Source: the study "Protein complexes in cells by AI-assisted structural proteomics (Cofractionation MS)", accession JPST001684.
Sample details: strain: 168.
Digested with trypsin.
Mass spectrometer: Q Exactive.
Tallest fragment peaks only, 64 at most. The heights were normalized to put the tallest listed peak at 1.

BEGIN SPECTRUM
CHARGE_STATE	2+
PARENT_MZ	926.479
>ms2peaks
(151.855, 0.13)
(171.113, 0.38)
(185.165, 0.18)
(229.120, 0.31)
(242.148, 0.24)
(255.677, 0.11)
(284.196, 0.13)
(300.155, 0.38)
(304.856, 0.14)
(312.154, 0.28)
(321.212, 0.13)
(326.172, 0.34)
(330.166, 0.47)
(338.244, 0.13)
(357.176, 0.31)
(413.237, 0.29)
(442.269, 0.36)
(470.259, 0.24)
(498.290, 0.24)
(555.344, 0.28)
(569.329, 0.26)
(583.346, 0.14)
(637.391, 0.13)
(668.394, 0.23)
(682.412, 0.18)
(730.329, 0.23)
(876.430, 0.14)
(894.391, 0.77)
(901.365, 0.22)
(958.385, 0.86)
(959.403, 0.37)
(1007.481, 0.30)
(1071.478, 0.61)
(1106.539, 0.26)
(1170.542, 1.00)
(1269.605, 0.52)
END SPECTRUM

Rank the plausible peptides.
- LGIEGLVVIGGDGSYM(+15.99)GAK (secure)

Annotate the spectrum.
171.11 = b2, 284.20 = b3, 300.16 = internal GIE, 357.18 = internal GIEG, 413.24 = b4, 470.26 = b5, 555.34 = a6, 583.35 = b6, 682.41 = b7, 894.39 = y10-CH4SO, 901.37 = y9, 958.39 = y10, 1007.48 = y11-CH4SO, 1071.48 = y11, 1106.54 = y12-CH4SO, 1170.54 = y12, 1269.61 = y13